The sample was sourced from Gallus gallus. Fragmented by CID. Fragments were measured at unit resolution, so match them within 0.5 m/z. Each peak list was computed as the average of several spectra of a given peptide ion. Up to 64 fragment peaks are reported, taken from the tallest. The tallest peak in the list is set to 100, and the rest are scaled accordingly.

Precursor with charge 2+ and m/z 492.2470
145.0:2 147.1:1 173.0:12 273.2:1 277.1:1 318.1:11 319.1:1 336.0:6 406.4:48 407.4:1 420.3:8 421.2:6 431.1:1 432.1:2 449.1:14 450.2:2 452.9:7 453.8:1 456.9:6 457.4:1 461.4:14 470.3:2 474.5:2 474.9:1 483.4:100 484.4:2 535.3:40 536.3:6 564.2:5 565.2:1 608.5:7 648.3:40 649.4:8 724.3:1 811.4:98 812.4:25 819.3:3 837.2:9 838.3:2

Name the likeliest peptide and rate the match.
ATYLDC[Carbamidomethyl]IK
Confidence: 99%

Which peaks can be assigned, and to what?
147.1 y1, 420.3 y3, 535.3 y4, 648.3 y5, 811.4 y6, 406.4 y6^2+, 456.9 y7^2+, 173.0 b2, 336.0 b3, 449.1 b4, 564.2 b5, 837.2 b7, 318.1 b3-18, 819.3 b7-18, 145.0 a2, 483.4 parent-18^2+, 450.2 b4 M+1, 565.2 b5 M+1, 649.4 y5 M+1, 812.4 y6 M+1, 838.3 b7 M+1

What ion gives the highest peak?
The ion observed at m/z 483.4 is parent-18^2+. It represents the whole peptide after loss of water.

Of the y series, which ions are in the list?
y1, y3, y4, y5, y6 and y7.